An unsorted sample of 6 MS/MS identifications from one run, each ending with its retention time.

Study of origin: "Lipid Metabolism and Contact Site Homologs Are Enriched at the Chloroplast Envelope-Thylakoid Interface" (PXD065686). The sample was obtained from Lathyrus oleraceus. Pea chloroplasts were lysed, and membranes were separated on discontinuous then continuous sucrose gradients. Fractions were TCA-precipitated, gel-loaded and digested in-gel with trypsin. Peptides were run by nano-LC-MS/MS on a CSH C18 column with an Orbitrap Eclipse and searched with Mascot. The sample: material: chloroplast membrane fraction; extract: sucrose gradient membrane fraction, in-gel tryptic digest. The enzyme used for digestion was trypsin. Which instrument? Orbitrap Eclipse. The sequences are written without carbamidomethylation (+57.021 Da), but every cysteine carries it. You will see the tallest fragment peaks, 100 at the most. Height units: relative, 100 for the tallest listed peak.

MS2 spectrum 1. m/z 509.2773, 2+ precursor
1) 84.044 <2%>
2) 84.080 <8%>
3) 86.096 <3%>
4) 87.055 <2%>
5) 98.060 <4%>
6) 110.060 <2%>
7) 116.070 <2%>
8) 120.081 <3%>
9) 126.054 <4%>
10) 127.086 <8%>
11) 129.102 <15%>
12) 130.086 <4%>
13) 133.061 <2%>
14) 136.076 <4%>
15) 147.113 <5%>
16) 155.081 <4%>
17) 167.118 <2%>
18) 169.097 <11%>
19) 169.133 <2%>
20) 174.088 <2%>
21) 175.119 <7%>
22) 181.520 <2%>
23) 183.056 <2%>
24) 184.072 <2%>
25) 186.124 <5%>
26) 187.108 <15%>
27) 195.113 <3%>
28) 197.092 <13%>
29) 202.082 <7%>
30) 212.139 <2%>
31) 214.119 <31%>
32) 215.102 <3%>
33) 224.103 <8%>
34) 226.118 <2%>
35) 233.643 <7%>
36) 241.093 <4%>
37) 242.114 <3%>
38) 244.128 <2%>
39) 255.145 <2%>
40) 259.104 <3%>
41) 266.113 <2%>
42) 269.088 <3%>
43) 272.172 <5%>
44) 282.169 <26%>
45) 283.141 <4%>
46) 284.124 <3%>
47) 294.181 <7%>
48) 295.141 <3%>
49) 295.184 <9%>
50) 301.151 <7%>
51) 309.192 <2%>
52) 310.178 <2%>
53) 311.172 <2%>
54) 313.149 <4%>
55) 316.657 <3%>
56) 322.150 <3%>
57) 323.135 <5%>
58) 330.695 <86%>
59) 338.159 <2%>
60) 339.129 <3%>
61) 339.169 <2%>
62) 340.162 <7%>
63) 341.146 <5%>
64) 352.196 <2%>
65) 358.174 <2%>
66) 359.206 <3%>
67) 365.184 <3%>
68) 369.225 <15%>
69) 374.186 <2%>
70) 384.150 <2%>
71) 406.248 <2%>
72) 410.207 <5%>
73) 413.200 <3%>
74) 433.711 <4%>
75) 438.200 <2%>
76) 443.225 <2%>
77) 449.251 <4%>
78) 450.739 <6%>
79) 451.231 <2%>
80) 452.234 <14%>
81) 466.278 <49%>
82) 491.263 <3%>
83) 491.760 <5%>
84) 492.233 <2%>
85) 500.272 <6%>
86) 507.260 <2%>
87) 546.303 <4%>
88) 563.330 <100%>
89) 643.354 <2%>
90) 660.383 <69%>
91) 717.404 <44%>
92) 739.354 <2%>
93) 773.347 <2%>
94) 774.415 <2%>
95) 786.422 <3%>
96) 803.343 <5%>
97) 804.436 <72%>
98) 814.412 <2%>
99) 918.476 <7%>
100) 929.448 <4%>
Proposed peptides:
* VNSGPPPPPR | very strong
Ions assigned:
* 563.330 = y5
* 330.695 = y6²⁺
* 804.436 = y8
* 660.383 = y6
* 466.278 = y4
* 717.404 = y7
* 214.119 = b2
* 282.169 = y5²⁺
* 369.225 = y3
* 197.092 = b2-NH3
* 224.103 = int SGP-H2O
* 127.086 = int GP-CO
* 340.162 = b4-H2O
* 202.082 = int NS
* 918.476 = y9
* 301.151 = b3
* 175.119 = y1
* 450.739 = y9-H2O²⁺
* 500.272 = parent-H2O²⁺
* 272.172 = y2
* 341.146 = b4-NH3
* 186.124 = a2
* 241.093 = int NSG-H2O
* 155.081 = int GP
* 283.141 = b3-H2O
* 449.251 = y4-NH3
* 546.303 = y5-NH3
* 259.104 = int NSG
* 359.206 = y7²⁺
* 242.114 = int SGP
* 284.124 = b3-NH3
* 786.422 = y8-H2O
* 195.113 = int PP
* 255.145 = y2-NH3
* 167.118 = int PP-CO
* 352.196 = y3-NH3
* 438.200 = b5-NH3
* 643.354 = y6-NH3
* 174.088 = int NS-CO
* 184.072 = int NS-H2O
* 87.055 = N immonium
* 339.169 = int SGPP
* 451.231 = y9-NH3²⁺
* 358.174 = b4
Recorded at 15.6 min

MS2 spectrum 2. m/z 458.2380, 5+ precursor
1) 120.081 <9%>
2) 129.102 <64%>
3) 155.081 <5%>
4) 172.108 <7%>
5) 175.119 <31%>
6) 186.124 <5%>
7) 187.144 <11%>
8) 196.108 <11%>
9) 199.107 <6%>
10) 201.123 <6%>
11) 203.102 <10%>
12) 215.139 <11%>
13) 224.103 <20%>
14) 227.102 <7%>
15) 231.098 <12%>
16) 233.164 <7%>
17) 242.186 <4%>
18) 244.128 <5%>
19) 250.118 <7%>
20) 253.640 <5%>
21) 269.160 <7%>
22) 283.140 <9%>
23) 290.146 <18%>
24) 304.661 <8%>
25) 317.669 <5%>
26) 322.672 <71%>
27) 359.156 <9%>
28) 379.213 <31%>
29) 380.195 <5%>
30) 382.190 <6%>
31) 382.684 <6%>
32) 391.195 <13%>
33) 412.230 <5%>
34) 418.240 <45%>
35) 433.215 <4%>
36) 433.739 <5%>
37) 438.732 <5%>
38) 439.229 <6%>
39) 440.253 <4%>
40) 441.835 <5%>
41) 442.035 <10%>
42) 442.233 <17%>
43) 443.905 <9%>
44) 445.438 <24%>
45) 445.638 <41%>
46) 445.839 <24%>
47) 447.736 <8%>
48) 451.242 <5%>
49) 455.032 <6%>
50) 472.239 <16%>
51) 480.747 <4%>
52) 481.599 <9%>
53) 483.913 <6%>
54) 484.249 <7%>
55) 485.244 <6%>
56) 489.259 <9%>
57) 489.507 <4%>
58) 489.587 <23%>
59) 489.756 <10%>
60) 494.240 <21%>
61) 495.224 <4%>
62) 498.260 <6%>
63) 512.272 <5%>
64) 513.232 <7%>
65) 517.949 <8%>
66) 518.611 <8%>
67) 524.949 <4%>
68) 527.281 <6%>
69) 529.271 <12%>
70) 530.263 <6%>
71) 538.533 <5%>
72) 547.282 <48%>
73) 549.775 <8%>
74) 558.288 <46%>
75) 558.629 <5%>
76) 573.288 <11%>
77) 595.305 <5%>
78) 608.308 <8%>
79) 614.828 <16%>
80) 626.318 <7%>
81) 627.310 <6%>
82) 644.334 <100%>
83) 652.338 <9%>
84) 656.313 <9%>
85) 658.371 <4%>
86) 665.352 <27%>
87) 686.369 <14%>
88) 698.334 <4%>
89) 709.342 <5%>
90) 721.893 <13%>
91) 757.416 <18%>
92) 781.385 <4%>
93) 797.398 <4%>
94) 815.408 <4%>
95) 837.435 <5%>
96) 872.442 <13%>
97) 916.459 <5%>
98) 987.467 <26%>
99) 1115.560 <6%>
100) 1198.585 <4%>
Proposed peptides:
* M(ox)GKPGQTEITLKDDLPEKDR | very strong
Ions assigned:
* 644.334 = y5
* 322.672 = y5²⁺
* 547.282 = y4
* 558.288 = y9²⁺
* 418.240 = y3
* 445.638 = parent-CH4SO⁵⁺ M+1
* 379.213 = y6²⁺
* 175.119 = y1
* 665.352 = y11²⁺
* 987.467 = y8
* 445.839 = parent-CH4SO⁵⁺ M+2
* 445.438 = parent-CH4SO⁵⁺
* 494.240 = y8²⁺
* 757.416 = y6
* 290.146 = y2
* 472.239 = int QTEI
* 614.828 = y10²⁺
* 872.442 = y7
* 721.893 = y12²⁺
* 231.098 = int TE
* 529.271 = y4-H2O
* 187.144 = int IT-CO
* 215.139 = int IT
* 203.102 = int TE-CO
* 283.140 = int PGQ
* 652.338 = y17³⁺
* 481.599 = y12³⁺
* 359.156 = int QTE
* 443.905 = y11³⁺
* 549.775 = y9-NH3²⁺
* 227.102 = int PE
* 269.160 = b3-CH4SO
* 513.232 = int PGQTE
* 626.318 = y5-H2O
* 199.107 = int PE-CO
* 1115.560 = y9
* 627.310 = y5-NH3
* 530.263 = b10²⁺
* 186.124 = int GK
* 155.081 = int PG
* 244.128 = int KD
* 698.334 = b7-H2O
* 242.186 = int LK
* 781.385 = b8-CH4SO
Recorded at 36.5 min

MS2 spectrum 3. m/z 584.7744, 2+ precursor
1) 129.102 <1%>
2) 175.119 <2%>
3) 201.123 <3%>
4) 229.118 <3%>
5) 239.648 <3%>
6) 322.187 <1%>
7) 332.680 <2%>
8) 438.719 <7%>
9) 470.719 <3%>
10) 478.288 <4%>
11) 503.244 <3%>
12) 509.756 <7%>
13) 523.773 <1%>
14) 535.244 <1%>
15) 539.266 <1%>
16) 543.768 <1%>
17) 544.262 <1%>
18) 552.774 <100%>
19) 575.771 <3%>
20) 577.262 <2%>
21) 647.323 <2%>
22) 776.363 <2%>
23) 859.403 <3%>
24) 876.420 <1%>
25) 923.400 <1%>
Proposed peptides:
* VEM(ox)EADRFR | very strong
Ions assigned:
* 552.774 = parent-CH4SO²⁺
* 438.719 = y7-CH4SO²⁺
* 478.288 = y3
* 201.123 = a2
* 575.771 = parent-H2O²⁺
* 470.719 = y7²⁺
* 229.118 = b2
* 503.244 = y8-CH4SO²⁺
* 175.119 = y1
* 332.680 = y5²⁺
* 647.323 = y5-NH3
* 776.363 = y6-NH3
* 322.187 = y2
* 535.244 = y8²⁺
* 923.400 = y7-NH3
Recorded at 15.8 min

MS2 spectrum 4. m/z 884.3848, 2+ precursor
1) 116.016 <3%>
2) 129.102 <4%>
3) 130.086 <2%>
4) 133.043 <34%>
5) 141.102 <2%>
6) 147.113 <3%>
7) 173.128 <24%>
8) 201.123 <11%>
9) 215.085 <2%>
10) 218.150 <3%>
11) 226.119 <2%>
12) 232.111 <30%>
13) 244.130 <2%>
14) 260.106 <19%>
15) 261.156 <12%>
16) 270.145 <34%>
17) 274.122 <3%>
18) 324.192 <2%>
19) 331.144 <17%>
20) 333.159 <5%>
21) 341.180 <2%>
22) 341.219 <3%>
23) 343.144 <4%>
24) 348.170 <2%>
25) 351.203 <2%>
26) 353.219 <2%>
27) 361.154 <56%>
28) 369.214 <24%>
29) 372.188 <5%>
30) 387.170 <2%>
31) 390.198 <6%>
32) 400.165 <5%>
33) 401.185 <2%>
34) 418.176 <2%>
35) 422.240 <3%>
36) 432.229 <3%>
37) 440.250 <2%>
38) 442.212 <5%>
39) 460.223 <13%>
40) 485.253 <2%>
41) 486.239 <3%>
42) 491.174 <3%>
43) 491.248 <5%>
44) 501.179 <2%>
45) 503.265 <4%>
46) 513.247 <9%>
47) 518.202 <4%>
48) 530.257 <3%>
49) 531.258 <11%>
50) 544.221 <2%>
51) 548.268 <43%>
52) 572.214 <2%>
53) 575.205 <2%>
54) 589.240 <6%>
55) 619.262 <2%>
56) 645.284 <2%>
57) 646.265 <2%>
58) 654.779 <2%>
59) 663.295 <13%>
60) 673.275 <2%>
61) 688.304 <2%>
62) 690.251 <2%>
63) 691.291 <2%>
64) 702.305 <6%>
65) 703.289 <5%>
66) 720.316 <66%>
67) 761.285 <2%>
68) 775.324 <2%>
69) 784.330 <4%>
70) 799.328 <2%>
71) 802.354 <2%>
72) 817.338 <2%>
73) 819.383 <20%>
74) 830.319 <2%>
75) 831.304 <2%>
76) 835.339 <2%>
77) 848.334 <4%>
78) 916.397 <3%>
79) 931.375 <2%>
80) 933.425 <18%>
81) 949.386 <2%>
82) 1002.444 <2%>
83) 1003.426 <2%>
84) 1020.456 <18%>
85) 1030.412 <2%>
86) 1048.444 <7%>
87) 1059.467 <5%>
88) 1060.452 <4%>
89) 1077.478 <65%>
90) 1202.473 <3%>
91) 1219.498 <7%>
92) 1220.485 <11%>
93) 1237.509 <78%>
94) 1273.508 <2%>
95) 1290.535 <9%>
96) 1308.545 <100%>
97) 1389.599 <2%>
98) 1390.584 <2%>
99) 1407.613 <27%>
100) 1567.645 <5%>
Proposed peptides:
* SLCVACGSNVGDGTENK | very strong
Ions assigned:
* 1308.545 = y13
* 1237.509 = y12
* 720.316 = y7
* 1077.478 = y11
* 361.154 = b3
* 548.268 = y5
* 133.043 = C(cam) immonium
* 232.111 = int CV-CO
* 1407.613 = y14
* 173.128 = a2
* 819.383 = y8
* 260.106 = int CV
* 1020.456 = y10
* 933.425 = y9
* 331.144 = int CVA
* 460.223 = b4
* 663.295 = y6
* 261.156 = y2
* 201.123 = b2
* 531.258 = b5
* 1290.535 = y13-H2O
* 513.247 = b5-H2O
* 1048.444 = b10
* 1219.498 = y12-H2O
* 390.198 = y3
* 702.305 = y7-H2O
* 1059.467 = y11-H2O
* 491.248 = y4
* 1567.645 = y15
* 333.159 = a3
* 372.188 = y3-H2O
* 442.212 = b4-H2O
* 703.289 = y7-NH3
* 784.330 = y15²⁺
* 503.265 = a5
* 1060.452 = y11-NH3
* 129.102 = y1-H2O
* 343.144 = b3-H2O
* 530.257 = y5-H2O
* 491.174 = int CVAC
* 274.122 = int LC
* 916.397 = y9-NH3
* 432.229 = a4
* 147.113 = y1
* 949.386 = b9
* 691.291 = b6
* 1389.599 = y14-H2O
* 775.324 = y15-H2O²⁺
* 646.265 = y6-NH3
* 645.284 = y6-H2O
* 1002.444 = y10-H2O
* 619.262 = y12²⁺
* 673.275 = b6-H2O
* 931.375 = b9-H2O
* 1390.584 = y14-NH3
* 817.338 = b8-H2O
* 244.130 = y2-NH3
* 802.354 = y8-NH3
* 835.339 = b8
* 654.779 = y13²⁺
* 1003.426 = y10-NH3
* 130.086 = y1-NH3
* 401.185 = y8-H2O²⁺
Recorded at 32.2 min

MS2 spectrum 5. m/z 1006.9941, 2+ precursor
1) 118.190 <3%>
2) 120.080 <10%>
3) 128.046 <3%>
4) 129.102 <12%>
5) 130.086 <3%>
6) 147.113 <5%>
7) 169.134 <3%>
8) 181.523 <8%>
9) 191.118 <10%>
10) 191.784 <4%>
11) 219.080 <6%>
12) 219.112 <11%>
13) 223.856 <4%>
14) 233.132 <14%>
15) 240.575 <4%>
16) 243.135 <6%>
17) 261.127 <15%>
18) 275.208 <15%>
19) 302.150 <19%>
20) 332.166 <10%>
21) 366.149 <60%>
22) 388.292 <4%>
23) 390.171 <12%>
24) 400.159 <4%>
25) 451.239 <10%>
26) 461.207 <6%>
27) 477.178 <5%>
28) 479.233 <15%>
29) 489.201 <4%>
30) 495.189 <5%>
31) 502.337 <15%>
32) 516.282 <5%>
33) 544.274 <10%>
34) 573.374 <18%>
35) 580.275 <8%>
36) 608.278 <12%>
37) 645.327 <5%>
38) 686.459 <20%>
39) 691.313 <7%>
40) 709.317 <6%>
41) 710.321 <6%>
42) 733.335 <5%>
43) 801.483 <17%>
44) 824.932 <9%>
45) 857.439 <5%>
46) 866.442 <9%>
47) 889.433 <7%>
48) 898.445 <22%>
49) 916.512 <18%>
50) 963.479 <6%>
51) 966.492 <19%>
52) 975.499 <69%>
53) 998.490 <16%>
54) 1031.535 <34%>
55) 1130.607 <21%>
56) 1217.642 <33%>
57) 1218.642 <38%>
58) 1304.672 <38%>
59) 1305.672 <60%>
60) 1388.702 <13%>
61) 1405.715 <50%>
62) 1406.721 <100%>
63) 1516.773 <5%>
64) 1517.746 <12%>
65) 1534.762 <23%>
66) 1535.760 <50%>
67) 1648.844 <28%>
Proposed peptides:
* FAM(ox)LETSSVDDDLANLKK | very strong
Ions assigned:
* 366.149 = b3
* 1405.715 = y13
* 1218.642 = y11 M+1
* 1304.672 = y12
* 1031.535 = y9
* 1217.642 = y11
* 1534.762 = y14
* 1130.607 = y10
* 686.459 = y6
* 302.150 = b3-CH4SO
* 573.374 = y5
* 916.512 = y8
* 801.483 = y7
* 998.490 = parent-NH3²⁺
* 479.233 = b4
* 261.127 = int M(ox)L
* 275.208 = y2
* 502.337 = y4
* 233.132 = int M(ox)L-CO
* 1388.702 = y13-NH3
* 390.171 = int M(ox)LE
* 608.278 = b5
* 1517.746 = y14-NH3
* 129.102 = y1-H2O
* 219.112 = b2
* 120.080 = F immonium
* 544.274 = b5-CH4SO
* 332.166 = int AM(ox)L
* 191.118 = a2
* 451.239 = a4
* 889.433 = y16-NH3²⁺
* 691.313 = b6-H2O
* 243.135 = int LE
* 461.207 = int AM(ox)LE
* 709.317 = b6
* 219.080 = int AM(ox)
* 1516.773 = y14-H2O
* 645.327 = b6-CH4SO
* 147.113 = y1
* 388.292 = y3
* 130.086 = y1-NH3
Recorded at 70.9 min

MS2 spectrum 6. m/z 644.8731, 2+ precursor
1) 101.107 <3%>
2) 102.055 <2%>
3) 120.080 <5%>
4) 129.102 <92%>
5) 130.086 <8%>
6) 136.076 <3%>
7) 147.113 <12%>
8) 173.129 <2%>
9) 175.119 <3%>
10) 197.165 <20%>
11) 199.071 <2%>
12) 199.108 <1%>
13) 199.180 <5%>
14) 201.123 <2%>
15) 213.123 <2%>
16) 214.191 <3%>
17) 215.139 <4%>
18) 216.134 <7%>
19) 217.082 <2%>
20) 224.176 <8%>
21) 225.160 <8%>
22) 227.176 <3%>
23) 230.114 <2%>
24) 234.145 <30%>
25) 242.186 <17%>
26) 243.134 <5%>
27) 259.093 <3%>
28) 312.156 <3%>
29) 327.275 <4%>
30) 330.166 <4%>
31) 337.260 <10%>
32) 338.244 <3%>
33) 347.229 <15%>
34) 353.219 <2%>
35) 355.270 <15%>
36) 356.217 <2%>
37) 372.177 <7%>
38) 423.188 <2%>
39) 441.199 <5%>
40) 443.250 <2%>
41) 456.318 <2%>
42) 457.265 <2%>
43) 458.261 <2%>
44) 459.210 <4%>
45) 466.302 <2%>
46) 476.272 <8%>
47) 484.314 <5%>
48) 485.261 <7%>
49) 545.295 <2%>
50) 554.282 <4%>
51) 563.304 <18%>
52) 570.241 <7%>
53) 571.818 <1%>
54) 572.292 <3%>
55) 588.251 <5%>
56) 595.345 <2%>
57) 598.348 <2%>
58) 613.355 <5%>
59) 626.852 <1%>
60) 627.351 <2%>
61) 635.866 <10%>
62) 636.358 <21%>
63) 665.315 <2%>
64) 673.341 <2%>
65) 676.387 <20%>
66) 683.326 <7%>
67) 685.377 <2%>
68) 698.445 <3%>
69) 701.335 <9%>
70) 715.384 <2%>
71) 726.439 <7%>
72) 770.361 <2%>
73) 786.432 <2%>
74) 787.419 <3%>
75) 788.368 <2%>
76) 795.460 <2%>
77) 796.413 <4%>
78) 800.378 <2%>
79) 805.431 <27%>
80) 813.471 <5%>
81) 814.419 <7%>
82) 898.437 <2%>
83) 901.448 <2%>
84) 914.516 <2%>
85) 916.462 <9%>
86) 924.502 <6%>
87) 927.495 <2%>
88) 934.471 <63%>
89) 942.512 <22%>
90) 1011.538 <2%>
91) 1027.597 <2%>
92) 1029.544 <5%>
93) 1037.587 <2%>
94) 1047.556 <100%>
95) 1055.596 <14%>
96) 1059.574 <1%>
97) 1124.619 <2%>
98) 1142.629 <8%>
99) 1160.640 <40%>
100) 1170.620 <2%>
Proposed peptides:
* KLIEELSELSK | very strong
Ions assigned:
* 1047.556 = y9
* 129.102 = y1-H2O
* 934.471 = y8
* 1160.640 = y10
* 234.145 = y2
* 805.431 = y7
* 942.512 = b8
* 636.358 = parent-NH3²⁺
* 676.387 = y6
* 563.304 = y5
* 242.186 = b2
* 347.229 = y3
* 355.270 = b3
* 1055.596 = b9
* 147.113 = y1
* 635.866 = parent-H2O²⁺
* 337.260 = b3-H2O
* 916.462 = y8-H2O
* 225.160 = b2-NH3
* 224.176 = b2-H2O
* 130.086 = y1-NH3
* 1142.629 = b10
* 476.272 = y4
* 485.261 = int LIEE
* 726.439 = b6
* 372.177 = int IEE
* 216.134 = y2-H2O
* 924.502 = b8-H2O
* 1029.544 = y9-H2O
* 484.314 = b4
* 813.471 = b7
* 243.134 = int IE
* 613.355 = b5
* 199.180 = int LI-CO
* 327.275 = a3
* 459.210 = int EELS
* 215.139 = int IE-CO
* 330.166 = int ELS
* 312.156 = int ELS-H2O
* 101.107 = a1
* 214.191 = a2
* 787.419 = y7-H2O
* 227.176 = int LI
* 259.093 = int EE
* 338.244 = b3-NH3
* 698.445 = a6
* 795.460 = b7-H2O
* 466.302 = b4-H2O
* 1124.619 = b10-H2O
* 201.123 = int LS
* 595.345 = b5-H2O
* 1027.597 = a9
* 545.295 = y5-H2O
* 456.318 = a4
* 356.217 = int LIE
* 199.071 = int SE-H2O
* 1037.587 = b9-H2O
* 102.055 = E immonium
* 217.082 = int SE
* 914.516 = a8
* 458.261 = y4-H2O
* 173.129 = int LS-CO
* 443.250 = int LSEL
* 571.818 = b10²⁺
Recorded at 60.5 min